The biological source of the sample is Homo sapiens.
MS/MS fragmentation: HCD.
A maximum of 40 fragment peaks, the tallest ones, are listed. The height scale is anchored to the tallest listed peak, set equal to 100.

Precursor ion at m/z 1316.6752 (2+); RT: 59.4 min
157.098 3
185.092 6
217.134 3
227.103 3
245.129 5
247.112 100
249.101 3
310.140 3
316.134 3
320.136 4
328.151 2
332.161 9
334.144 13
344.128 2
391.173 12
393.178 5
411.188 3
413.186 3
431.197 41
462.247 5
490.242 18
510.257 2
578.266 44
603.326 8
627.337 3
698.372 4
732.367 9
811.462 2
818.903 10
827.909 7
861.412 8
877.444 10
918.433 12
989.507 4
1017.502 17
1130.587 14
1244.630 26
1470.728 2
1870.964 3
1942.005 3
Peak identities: 247.11 -> y2 | 334.14 -> y3 | 431.20 -> y4 | 578.27 -> y5 | 249.10 -> b2 | 320.14 -> b3 | 391.17 -> b4 | 490.24 -> b5 | 603.33 -> b6 | 732.37 -> b7 | 861.41 -> b8 | 918.43 -> b9 | 1017.50 -> b10 | 1130.59 -> b11 | 1244.63 -> b12 | 1470.73 -> b14 | 1870.96 -> b18 | 1942.01 -> b19 | 316.13 -> y3-H2O | 413.19 -> y4-H2O | 827.91 -> b16-H2O++ | 877.44 -> b17-H2O++ | 462.25 -> a5 | 989.51 -> a10 | 157.10 -> int. GV | 185.09 -> int. PS | 217.13 -> int. FP-CO | 227.10 -> int. PE | 245.13 -> int. FP | 310.14 -> int. PET-H2O | 328.15 -> int. PET | 332.16 -> int. FPS | 627.34 -> int. PETTVV
Possible sequences:
* (-17.03)-QHAAVLEEGVLNPETTVVAIFPSPM: high, 99%
PTMs: cyclisation to pyroglutamate on the N-terminus
Elemental formula: C119H186N28O37S
Bonds covered: 18 of 24
Source protein: Bifunctional 3'-phosphoadenosine 5'-phosphosulfate synthase 1 (PAPSS1, O43252)
Observed mass: 2631.336 Da